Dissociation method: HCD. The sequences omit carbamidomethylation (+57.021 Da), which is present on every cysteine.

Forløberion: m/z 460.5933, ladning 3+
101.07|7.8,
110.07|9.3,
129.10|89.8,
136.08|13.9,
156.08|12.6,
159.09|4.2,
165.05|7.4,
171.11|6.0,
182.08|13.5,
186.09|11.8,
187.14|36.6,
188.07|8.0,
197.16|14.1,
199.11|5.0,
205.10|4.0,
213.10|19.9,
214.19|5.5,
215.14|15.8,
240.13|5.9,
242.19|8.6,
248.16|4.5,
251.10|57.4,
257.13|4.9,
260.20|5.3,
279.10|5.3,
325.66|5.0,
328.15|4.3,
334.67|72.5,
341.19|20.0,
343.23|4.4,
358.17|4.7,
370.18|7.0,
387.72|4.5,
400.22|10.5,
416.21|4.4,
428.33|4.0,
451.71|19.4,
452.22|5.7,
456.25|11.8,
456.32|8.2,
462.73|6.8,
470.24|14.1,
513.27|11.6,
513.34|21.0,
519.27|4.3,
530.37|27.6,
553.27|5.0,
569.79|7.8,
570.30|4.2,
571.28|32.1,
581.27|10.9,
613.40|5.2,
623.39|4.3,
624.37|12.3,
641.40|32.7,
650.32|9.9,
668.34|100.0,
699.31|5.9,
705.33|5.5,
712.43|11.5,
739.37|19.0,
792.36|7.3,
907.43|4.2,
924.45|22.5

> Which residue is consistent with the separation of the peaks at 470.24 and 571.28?
The gap comes to 101.04. The residue that fits is threonine (T), residue mass 101.05.

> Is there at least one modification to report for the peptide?
No, nothing to report.

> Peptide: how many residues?
Residues: 13.

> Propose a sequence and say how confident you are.
KITIGQAPTEKGH
P(correct): 0.99

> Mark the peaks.
668.34 y6, 334.67 y6++, 187.14 internal-IT-CO, 641.40 b6, 571.28 y5, 924.45 y9, 513.34 b5, 341.19 y3, 213.10 y2, 739.37 y7, 215.14 internal-IT, 470.24 y4, 156.08 y1, 624.37 b6-NH3, 186.09 internal-GQ, 456.25 internal-PTEK, 513.27 internal-PTEKG, 712.43 b7, 400.22 internal-TIGQ, 650.32 y6-H2O, 110.07 immonium H, 242.19 b2, 456.32 b4, 101.07 immonium Q, 569.79 y11++, 462.73 y9++, 171.11 internal-IG, 452.22 y4-H2O, 214.19 a2, 613.40 a6, 553.27 y5-H2O, 325.66 y6-H2O++, 199.11 internal-PT, 257.13 internal-GQA, 416.21 internal-TEKG, 343.23 b3, 328.15 internal-PTE, 623.39 b6-H2O, 519.27 y10++, 907.43 y9-NH3

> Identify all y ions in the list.
y1, y2, y3, y4, y5, y6, y7, y9, y10 and y11.